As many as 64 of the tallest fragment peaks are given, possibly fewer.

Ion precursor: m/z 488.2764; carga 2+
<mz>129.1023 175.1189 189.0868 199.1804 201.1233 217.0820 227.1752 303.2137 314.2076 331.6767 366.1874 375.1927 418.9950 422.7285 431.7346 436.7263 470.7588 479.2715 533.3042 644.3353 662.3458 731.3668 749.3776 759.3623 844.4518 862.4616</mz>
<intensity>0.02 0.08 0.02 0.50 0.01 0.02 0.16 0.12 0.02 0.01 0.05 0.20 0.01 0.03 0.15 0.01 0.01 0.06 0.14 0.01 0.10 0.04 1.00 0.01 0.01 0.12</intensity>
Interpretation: LLSETEKR
Reliability: high
Elemental formula: C41H74N12O15
Theoretical neutral mass: 974.5397 Da
Measured neutral mass: 974.538 Da
Residues the ladder does not order: T5-E6
Interpreted peaks: y(1)+ (175.1189) | y(2)+ (303.2137) | y(4)+ (533.3042) | y(5)+ (662.3458) | y(5)++ (331.6767) | y(6)+ (749.3776) | y(6)++ (375.1927) | y(7)+ (862.4616) | y(7)++ (431.7346) | b(2)+ (227.1752) | b(3)+ (314.2076) | y(5)-H2O+ (644.3353) | y(6)-H2O+ (731.3668) | y(6)-H2O++ (366.1874) | y(7)-H2O+ (844.4518) | y(7)-H2O++ (422.7285) | a(2)+ (199.1804) | precursor-H2O++ (479.2715) | int SE-CO (189.0868) | int LS (201.1233) | int SE (217.0820)

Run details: The sample comes from Homo sapiens. The sample was digested using trypsin. The method of fragmentation was HCD.